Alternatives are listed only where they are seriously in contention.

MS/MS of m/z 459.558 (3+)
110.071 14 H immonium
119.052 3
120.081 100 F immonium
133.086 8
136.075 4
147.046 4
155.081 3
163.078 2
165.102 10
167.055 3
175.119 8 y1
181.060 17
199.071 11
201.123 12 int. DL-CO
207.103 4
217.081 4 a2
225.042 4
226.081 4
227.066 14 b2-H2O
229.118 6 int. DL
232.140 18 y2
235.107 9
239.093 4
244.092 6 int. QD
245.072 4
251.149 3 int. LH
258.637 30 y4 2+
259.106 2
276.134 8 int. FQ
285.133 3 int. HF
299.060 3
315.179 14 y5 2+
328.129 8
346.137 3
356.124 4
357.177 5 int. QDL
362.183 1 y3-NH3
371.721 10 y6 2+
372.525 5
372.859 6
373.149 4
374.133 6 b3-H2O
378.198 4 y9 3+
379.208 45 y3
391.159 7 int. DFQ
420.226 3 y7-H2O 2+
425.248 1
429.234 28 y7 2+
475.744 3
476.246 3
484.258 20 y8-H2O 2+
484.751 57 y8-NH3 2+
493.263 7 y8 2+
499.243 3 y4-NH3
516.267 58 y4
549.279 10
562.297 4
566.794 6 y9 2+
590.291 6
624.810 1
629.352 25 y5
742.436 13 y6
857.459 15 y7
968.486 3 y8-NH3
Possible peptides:
#1 EDFQDLLHFGR (0.99)
Molecular formula: C62H89N17O19; Calculated monoisotopic mass: 1375.6521 Da; Share of listed intensity explained: 78%; Bonds covered: 9 of 10; From protein: WD repeat-containing protein 20 (WDR20, Q8TBZ3); Measured neutral mass: 1375.652 Da; Order not fixed by the main ion series: E1-D2

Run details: Organism of origin: Homo sapiens. Fragmentation mode: HCD.